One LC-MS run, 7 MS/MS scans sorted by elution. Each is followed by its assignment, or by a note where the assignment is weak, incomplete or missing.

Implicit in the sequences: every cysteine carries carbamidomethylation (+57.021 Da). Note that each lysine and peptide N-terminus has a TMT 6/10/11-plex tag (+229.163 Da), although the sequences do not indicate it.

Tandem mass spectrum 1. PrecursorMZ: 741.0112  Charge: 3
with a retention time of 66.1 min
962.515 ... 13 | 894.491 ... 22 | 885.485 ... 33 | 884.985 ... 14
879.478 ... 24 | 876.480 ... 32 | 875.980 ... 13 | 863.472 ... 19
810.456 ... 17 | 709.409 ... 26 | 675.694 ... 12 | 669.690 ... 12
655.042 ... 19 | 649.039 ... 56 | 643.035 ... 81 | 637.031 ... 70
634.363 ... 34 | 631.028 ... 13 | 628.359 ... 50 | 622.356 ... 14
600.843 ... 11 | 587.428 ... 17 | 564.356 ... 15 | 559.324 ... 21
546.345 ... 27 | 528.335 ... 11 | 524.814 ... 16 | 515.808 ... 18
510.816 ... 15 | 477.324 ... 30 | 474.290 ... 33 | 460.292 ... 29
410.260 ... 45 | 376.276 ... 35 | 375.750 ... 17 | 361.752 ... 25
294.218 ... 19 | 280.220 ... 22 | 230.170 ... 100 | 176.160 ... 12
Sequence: KYS[Phospho]QTS[Phospho]TYS[Phospho]TK (confidence 0.70) / KYS[Phospho]QTS[Phospho]T[Phospho]YSTK (confidence 0.15)
The fragments leave the site open.
Peak labels, assuming the first:
962.515 ... 13 ? | 894.491 ... 22 ? | 885.485 ... 33 ? | 884.985 ... 14 ?
879.478 ... 24 ? | 876.480 ... 32 ? | 875.980 ... 13 ? | 863.472 ... 19 ?
810.456 ... 17 y5-98 | 709.409 ... 26 y4-98 | 675.694 ... 12 ? | 669.690 ... 12 ?
655.042 ... 19 ? | 649.039 ... 56 ? | 643.035 ... 81 ? | 637.031 ... 70 ?
634.363 ... 34 ? | 631.028 ... 13 ? | 628.359 ... 50 ? | 622.356 ... 14 ?
600.843 ... 11 ? | 587.428 ... 17 b1 | 564.356 ... 15 ? | 559.324 ... 21 ?
546.345 ... 27 y3-98 | 528.335 ... 11 ? | 524.814 ... 16 b5-98^2 | 515.808 ... 18 ?
510.816 ... 15 ? | 477.324 ... 30 y2 | 474.290 ... 33 b4-98^2 | 460.292 ... 29 y2-17
410.260 ... 45 b3-98^2 | 376.276 ... 35 y1 | 375.750 ... 17 b2^2 | 361.752 ... 25 ?
294.218 ... 19 b1^2 | 280.220 ... 22 ? | 230.170 ... 100 intact tag | 176.160 ... 12 ?

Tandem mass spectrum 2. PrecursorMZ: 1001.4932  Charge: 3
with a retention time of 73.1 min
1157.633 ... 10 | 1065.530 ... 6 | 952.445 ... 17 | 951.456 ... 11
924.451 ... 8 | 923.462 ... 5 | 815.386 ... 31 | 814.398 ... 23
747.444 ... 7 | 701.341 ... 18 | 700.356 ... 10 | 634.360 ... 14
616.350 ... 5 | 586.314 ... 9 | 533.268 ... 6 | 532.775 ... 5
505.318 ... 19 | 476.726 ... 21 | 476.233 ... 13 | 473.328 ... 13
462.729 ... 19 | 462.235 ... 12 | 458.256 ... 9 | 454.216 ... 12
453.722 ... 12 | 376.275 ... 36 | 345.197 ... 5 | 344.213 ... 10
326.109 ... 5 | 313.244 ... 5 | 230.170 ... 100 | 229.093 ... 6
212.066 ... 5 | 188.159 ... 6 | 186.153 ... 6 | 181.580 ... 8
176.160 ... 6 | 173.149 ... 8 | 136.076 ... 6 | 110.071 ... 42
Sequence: NNQN[Deamidated]NHIINNNQVLS[Phospho]NNLEEK (confidence 0.65) / NNQNN[Deamidated]HIINNNQVLS[Phospho]NNLEEK (confidence 0.20)
Peak labels, assuming the first:
1157.633 ... 10 y8-98 | 1065.530 ... 6 b7 | 952.445 ... 17 b6 | 951.456 ... 11 ?
924.451 ... 8 a6 | 923.462 ... 5 ? | 815.386 ... 31 b5 | 814.398 ... 23 ?
747.444 ... 7 y4 | 701.341 ... 18 b4 | 700.356 ... 10 ? | 634.360 ... 14 y3
616.350 ... 5 y3-18 | 586.314 ... 9 b3 | 533.268 ... 6 b7^2 | 532.775 ... 5 ?
505.318 ... 19 y2 | 476.726 ... 21 b6^2 | 476.233 ... 13 ? | 473.328 ... 13 ?
462.729 ... 19 ? | 462.235 ... 12 ? | 458.256 ... 9 b2 | 454.216 ... 12 ?
453.722 ... 12 ? | 376.275 ... 36 y1 | 345.197 ... 5 ? | 344.213 ... 10 b1
326.109 ... 5 ? | 313.244 ... 5 ? | 230.170 ... 100 intact tag | 229.093 ... 6 int(NN)
212.066 ... 5 ? | 188.159 ... 6 ? | 186.153 ... 6 ? | 181.580 ... 8 ?
176.160 ... 6 ? | 173.149 ... 8 ? | 136.076 ... 6 ? | 110.071 ... 42 Imm-H

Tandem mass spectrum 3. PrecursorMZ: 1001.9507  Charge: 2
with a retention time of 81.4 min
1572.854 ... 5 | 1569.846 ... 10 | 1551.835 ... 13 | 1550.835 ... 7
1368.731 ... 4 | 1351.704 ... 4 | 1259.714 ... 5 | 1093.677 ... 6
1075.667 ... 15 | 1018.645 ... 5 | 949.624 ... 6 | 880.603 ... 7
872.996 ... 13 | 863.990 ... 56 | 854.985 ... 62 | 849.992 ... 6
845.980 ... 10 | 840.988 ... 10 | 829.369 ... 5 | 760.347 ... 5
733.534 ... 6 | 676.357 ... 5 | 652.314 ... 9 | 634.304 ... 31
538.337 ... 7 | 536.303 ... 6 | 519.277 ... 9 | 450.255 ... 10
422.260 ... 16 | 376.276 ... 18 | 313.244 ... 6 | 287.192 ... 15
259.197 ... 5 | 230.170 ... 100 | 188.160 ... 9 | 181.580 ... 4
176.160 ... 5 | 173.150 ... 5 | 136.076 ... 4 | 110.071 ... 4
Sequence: GYS[Phospho]DGS[Phospho]S[Phospho]FKK (confidence 0.95)
Modified residues: phosphorylation on S3, phosphorylation on S6 and phosphorylation on S7; Calculated monoisotopic mass: 2001.8860 Da; Share of listed intensity explained: 43%; Bonds covered: 5 of 9
Peak labels:
1572.854 ... 5 ? | 1569.846 ... 10 ? | 1551.835 ... 13 ? | 1550.835 ... 7 ?
1368.731 ... 4 ? | 1351.704 ... 4 ? | 1259.714 ... 5 ? | 1093.677 ... 6 ?
1075.667 ... 15 ? | 1018.645 ... 5 ? | 949.624 ... 6 y4-98 | 880.603 ... 7 y3
872.996 ... 13 ? | 863.990 ... 56 ? | 854.985 ... 62 ? | 849.992 ... 6 ?
845.980 ... 10 ? | 840.988 ... 10 ? | 829.369 ... 5 ? | 760.347 ... 5 ?
733.534 ... 6 y2 | 676.357 ... 5 ? | 652.314 ... 9 ? | 634.304 ... 31 b4-98
538.337 ... 7 ? | 536.303 ... 6 ? | 519.277 ... 9 b3-98 | 450.255 ... 10 b2
422.260 ... 16 a2 | 376.276 ... 18 y1 | 313.244 ... 6 ? | 287.192 ... 15 b1
259.197 ... 5 a1 | 230.170 ... 100 intact tag | 188.160 ... 9 ? | 181.580 ... 4 ?
176.160 ... 5 ? | 173.150 ... 5 ? | 136.076 ... 4 Imm-Y | 110.071 ... 4 ?

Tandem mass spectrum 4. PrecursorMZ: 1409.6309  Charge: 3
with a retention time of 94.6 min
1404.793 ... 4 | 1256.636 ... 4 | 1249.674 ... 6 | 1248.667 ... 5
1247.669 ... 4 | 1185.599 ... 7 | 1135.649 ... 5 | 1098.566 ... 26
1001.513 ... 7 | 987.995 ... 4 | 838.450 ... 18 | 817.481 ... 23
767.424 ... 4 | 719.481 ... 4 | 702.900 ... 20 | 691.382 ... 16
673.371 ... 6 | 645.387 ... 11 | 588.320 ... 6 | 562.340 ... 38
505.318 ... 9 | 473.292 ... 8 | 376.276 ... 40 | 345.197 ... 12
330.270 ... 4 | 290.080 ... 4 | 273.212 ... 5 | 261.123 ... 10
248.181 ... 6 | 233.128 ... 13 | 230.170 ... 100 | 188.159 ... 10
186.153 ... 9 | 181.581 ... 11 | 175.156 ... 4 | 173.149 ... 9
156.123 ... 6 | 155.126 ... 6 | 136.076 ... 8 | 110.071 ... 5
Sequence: DKDKDDEQS[Phospho]EDSNYDECEASPYFEGEK isolated at M+1 (confidence 0.90) / DKDKDDEQSEDS[Phospho]NYDECEASPYFEGEK isolated at M+1 (confidence 0.05)
The fragments leave the site open.
Modified residues: phosphorylation on S9; Calculated monoisotopic mass: 4224.8654 Da; Share of listed intensity explained: 80%; Bonds covered: 14 of 26
Peak labels, assuming the first:
1404.793 ... 4 b6 | 1256.636 ... 4 y9 | 1249.674 ... 6 ? | 1248.667 ... 5 ?
1247.669 ... 4 ? | 1185.599 ... 7 y8 | 1135.649 ... 5 ? | 1098.566 ... 26 y7
1001.513 ... 7 y6 | 987.995 ... 4 b11-98^2 | 838.450 ... 18 y5 | 817.481 ... 23 b3
767.424 ... 4 b7^2 | 719.481 ... 4 ? | 702.900 ... 20 b6^2 | 691.382 ... 16 y4
673.371 ... 6 y4-18 | 645.387 ... 11 b5^2 | 588.320 ... 6 int(DKD) | 562.340 ... 38 y3
505.318 ... 9 y2 | 473.292 ... 8 int(KD) | 376.276 ... 40 y1 | 345.197 ... 12 b1
330.270 ... 4 ? | 290.080 ... 4 int(EC) | 273.212 ... 5 ? | 261.123 ... 10 int(PY)
248.181 ... 6 ? | 233.128 ... 13 int(PY-28) | 230.170 ... 100 intact tag | 188.159 ... 10 ?
186.153 ... 9 ? | 181.581 ... 11 ? | 175.156 ... 4 ? | 173.149 ... 9 ?
156.123 ... 6 ? | 155.126 ... 6 ? | 136.076 ... 8 Imm-Y | 110.071 ... 5 ?

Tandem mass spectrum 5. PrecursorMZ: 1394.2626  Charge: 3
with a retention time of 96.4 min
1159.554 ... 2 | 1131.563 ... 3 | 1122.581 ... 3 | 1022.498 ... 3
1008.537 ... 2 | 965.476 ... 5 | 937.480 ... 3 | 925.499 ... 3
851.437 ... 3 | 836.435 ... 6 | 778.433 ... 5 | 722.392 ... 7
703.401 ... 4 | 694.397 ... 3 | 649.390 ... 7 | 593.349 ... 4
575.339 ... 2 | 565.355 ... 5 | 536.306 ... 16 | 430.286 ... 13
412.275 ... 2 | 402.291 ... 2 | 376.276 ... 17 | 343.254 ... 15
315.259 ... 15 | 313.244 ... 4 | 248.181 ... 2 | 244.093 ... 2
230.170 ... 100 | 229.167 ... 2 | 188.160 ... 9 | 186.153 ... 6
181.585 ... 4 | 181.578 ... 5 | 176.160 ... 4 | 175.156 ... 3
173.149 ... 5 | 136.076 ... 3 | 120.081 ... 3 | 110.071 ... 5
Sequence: ISYENEGHKS[Phospho]DNEFDDNDDDDNM[Oxidation]FEICK isolated at M+2 (confidence 0.80)
Peak labels:
1159.554 ... 2 b8 | 1131.563 ... 3 a8 | 1122.581 ... 3 y7-64 | 1022.498 ... 3 b7
1008.537 ... 2 y6-64 | 965.476 ... 5 b6 | 937.480 ... 3 a6 | 925.499 ... 3 y5
851.437 ... 3 ? | 836.435 ... 6 b5 | 778.433 ... 5 y4 | 722.392 ... 7 b4
703.401 ... 4 ? | 694.397 ... 3 a4 | 649.390 ... 7 y3 | 593.349 ... 4 b3
575.339 ... 2 b3-18 | 565.355 ... 5 a3 | 536.306 ... 16 y2 | 430.286 ... 13 b2
412.275 ... 2 b2-18 | 402.291 ... 2 a2 | 376.276 ... 17 y1 | 343.254 ... 15 b1
315.259 ... 15 a1 | 313.244 ... 4 ? | 248.181 ... 2 ? | 244.093 ... 2 int(EN)
230.170 ... 100 intact tag | 229.167 ... 2 ? | 188.160 ... 9 ? | 186.153 ... 6 ?
181.585 ... 4 ? | 181.578 ... 5 ? | 176.160 ... 4 ? | 175.156 ... 3 ?
173.149 ... 5 ? | 136.076 ... 3 Imm-Y | 120.081 ... 3 Imm-F | 110.071 ... 5 Imm-H

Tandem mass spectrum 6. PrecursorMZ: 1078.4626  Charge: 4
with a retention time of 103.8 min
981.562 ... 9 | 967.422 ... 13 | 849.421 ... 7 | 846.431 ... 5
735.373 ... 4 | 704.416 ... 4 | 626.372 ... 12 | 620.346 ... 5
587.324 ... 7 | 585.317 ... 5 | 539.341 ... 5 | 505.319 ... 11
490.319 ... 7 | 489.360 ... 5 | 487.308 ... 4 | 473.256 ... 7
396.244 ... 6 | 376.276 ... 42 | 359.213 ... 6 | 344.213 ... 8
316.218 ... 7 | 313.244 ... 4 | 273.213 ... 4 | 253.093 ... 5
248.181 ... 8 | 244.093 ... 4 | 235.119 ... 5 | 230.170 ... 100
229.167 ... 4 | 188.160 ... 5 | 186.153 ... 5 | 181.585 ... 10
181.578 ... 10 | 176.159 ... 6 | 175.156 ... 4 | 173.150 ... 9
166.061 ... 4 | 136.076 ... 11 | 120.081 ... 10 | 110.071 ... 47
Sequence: NM[Oxidation]AS[Phospho]FNFQGSHIEEQILDDNNDNDSYHNDDEK isolated at M+1 (confidence 0.25) / NM[Oxidation]ASFNFQGS[Phospho]HIEEQILDDNNDNDSYHNDDEK isolated at M+1 (confidence 0.15) / NM[Oxidation]ASFNFQGSHIEEQILDDNNDNDS[Phospho]YHNDDEK isolated at M+1 (confidence 0.10)
The fragments leave the site open.
Peak labels, assuming the first:
981.562 ... 9 ? | 967.422 ... 13 ? | 849.421 ... 7 y5 | 846.431 ... 5 ?
735.373 ... 4 y4 | 704.416 ... 4 ? | 626.372 ... 12 ? | 620.346 ... 5 y3
587.324 ... 7 ? | 585.317 ... 5 ? | 539.341 ... 5 ? | 505.319 ... 11 y2
490.319 ... 7 ? | 489.360 ... 5 ? | 487.308 ... 4 y2-18 | 473.256 ... 7 ?
396.244 ... 6 ? | 376.276 ... 42 y1 | 359.213 ... 6 ? | 344.213 ... 8 b1
316.218 ... 7 a1 | 313.244 ... 4 ? | 273.213 ... 4 ? | 253.093 ... 5 ?
248.181 ... 8 ? | 244.093 ... 4 ? | 235.119 ... 5 ? | 230.170 ... 100 intact tag
229.167 ... 4 ? | 188.160 ... 5 ? | 186.153 ... 5 ? | 181.585 ... 10 ?
181.578 ... 10 ? | 176.159 ... 6 ? | 175.156 ... 4 ? | 173.150 ... 9 ?
166.061 ... 4 ? | 136.076 ... 11 Imm-Y | 120.081 ... 10 Imm-F | 110.071 ... 47 Imm-H

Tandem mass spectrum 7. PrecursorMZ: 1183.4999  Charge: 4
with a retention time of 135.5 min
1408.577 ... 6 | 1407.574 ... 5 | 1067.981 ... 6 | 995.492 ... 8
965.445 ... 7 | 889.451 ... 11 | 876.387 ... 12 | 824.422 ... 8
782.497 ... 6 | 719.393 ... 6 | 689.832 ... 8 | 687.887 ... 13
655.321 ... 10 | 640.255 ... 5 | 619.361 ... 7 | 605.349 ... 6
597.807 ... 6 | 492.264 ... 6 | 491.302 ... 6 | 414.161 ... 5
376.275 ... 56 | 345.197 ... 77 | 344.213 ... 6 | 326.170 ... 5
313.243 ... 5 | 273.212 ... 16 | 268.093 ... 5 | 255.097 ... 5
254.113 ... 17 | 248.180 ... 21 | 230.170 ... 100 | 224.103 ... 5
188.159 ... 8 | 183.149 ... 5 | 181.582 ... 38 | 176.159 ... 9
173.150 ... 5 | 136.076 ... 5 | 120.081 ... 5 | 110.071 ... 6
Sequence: NFLNFRGDDS[Phospho]EEDGPIDNS[Phospho]NPDS[Phospho]SEEEEFKQDK (confidence 0.15) / NFLNFRGDDS[Phospho]EEDGPIDNSNPDS[Phospho]S[Phospho]EEEEFKQDK (confidence 0.10) / NFLNFRGDDS[Phospho]EEDGPIDNS[Phospho]NPDSS[Phospho]EEEEFKQDK (confidence 0.10) / NFLNFRGDDSEEDGPIDNS[Phospho]NPDS[Phospho]S[Phospho]EEEEFKQDK (confidence 0.10)
The fragments leave the site open.
Peak labels, assuming the first:
1408.577 ... 6 ? | 1407.574 ... 5 ? | 1067.981 ... 6 ? | 995.492 ... 8 ?
965.445 ... 7 ? | 889.451 ... 11 ? | 876.387 ... 12 ? | 824.422 ... 8 ?
782.497 ... 6 ? | 719.393 ... 6 ? | 689.832 ... 8 ? | 687.887 ... 13 ?
655.321 ... 10 ? | 640.255 ... 5 ? | 619.361 ... 7 y3 | 605.349 ... 6 ?
597.807 ... 6 ? | 492.264 ... 6 ? | 491.302 ... 6 y2 | 414.161 ... 5 ?
376.275 ... 56 y1 | 345.197 ... 77 ? | 344.213 ... 6 b1 | 326.170 ... 5 ?
313.243 ... 5 ? | 273.212 ... 16 ? | 268.093 ... 5 ? | 255.097 ... 5 ?
254.113 ... 17 ? | 248.180 ... 21 ? | 230.170 ... 100 intact tag | 224.103 ... 5 ?
188.159 ... 8 ? | 183.149 ... 5 ? | 181.582 ... 38 ? | 176.159 ... 9 ?
173.150 ... 5 ? | 136.076 ... 5 ? | 120.081 ... 5 Imm-F | 110.071 ... 6 ?

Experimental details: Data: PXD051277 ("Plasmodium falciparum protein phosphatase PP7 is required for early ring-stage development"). The specimen is from Plasmodium falciparum 3D7. Digest: trypsin. For these measurements the instrument was Orbitrap Eclipse and fragmentation was done by HCD.